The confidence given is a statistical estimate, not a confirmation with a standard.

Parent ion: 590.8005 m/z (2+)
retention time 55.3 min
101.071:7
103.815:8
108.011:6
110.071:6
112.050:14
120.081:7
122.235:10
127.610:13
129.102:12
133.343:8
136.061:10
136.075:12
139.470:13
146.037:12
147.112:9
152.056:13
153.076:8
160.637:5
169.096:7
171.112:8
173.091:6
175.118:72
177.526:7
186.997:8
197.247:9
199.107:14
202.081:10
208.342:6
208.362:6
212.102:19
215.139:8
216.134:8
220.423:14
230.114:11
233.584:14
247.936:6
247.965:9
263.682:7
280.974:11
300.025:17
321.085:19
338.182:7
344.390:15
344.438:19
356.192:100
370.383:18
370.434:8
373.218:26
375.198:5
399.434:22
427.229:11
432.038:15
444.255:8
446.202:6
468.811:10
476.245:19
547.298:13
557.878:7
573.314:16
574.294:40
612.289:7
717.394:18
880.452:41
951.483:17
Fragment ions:
* 175.118 = y1
* 880.452 = y7
* 212.102 = b3-H2O
* 476.245 = y4
* 717.394 = y6
* 951.483 = y8
* 136.075 = immonium Y
* 230.114 = b3
* 101.071 = a2
* 446.202 = b5-H2O
* 375.198 = y3
Best candidate: GATAYQITEAR
Reliability: secure, 99%
Formula: C50H81N15O18
Mass error: -1.7 ppm
From protein: Uncharacterized protein YhcN (yhcN, P64614)
Protein positions: 64-74

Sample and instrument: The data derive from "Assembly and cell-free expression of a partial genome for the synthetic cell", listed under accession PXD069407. Sample details: material: cell-free expression reaction (PURE system); time: 16 h at 37 °C; extract: tryptic digest. Protein digestion was performed with trypsin. The peptides were measured on Q Exactive.